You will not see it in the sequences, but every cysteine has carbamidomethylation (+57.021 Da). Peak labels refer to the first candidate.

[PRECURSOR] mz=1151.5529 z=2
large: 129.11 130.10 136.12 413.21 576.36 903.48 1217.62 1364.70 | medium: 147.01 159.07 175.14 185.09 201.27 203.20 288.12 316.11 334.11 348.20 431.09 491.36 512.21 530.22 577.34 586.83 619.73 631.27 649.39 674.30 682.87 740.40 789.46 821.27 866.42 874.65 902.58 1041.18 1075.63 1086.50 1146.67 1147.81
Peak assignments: y4 at 576.36, y7 +LVD at 903.48, y9 +GD at 1075.63, y10 +A at 1146.67, y11 +A at 1217.62, y12 +F at 1364.70, y12++ at 682.87, b2 +TT at 203.20, y5-NH3 at 674.30, b2-H2O at 185.09, b3-H2O at 348.20, b6-H2O at 649.39, b8-H2O at 821.27, y1 or a2 at 175.14, y16-H2O++ or y16-NH3++ at 866.42, Imm-Y at 136.12, y4 isotope at 577.34
Candidate: TTYTSLDGVFAAGDLVDHTYR (90%)
PTMs: none | Formula: C102H152N26O35 | Monoisotopic mass: 2301.0913 Da | Error: -0.0 ppm | Matched intensity: 50% | Cleavages seen: 7 of 20 | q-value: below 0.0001 | From protein: Thioredoxin reductase (trxB, I7FW12) | Protein's organism: Mycolicibacterium smegmatis | Residues the ladder does not order: Y3-V9, G13-D14, L15-D17, H18-R21

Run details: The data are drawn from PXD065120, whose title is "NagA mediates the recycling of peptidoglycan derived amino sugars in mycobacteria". Derived from Mycolicibacterium smegmatis. Recorded for this sample: material: whole cells; medium: Middlebrook 7H9; time: mid-exponential phase (OD600 0.8); genotype: wild type. Digest: trypsin. Instrument = Orbitrap Fusion. Low-resolution MS/MS; allow 0.5 m/z on fragment masses.